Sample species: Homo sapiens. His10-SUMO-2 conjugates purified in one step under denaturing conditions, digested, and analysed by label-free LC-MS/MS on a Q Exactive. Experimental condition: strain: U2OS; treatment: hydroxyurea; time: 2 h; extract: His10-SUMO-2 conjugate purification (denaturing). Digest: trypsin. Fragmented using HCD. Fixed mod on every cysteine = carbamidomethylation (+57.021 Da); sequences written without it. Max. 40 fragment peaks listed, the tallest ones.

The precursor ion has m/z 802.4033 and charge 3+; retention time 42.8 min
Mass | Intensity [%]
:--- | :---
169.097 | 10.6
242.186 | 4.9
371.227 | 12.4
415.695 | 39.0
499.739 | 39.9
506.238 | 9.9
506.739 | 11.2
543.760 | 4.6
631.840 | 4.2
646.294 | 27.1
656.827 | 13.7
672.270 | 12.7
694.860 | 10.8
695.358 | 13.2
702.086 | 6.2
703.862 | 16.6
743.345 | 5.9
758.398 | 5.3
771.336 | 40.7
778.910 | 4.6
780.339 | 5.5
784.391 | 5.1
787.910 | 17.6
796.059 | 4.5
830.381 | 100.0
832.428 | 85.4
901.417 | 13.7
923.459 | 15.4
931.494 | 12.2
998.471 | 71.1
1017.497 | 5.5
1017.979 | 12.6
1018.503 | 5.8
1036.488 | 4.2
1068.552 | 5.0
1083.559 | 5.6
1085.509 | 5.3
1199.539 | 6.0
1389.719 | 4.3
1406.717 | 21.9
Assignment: LKEPGPPLASSQGGSPAPSPAGCGGK selected as M+1
Certainty: probable
Close rivals: none
Modified residues: only the fixed ones
Molecular formula: C102H166N30O35S
Calculated mass: 2403.1853 Da
Observed mass: 2404.188 Da (M+1 peak)
Fragment ions:
169.10: internal PA
242.19: b_2
371.23: b_3
415.70: y_9++
499.74: y_11++
631.84: b_13++
646.29: y_7
694.86: b_15-H2O++
695.36: b_15-NH3++
703.86: b_15++
778.91: b_17-H2O++
787.91: b_17++
796.06: p-H2O+++
830.38: y_9
901.42: y_10
998.47: y_11
1017.50: y_23++
1085.51: y_12
1199.54: y_14
1389.72: b_15-NH3
1406.72: b_15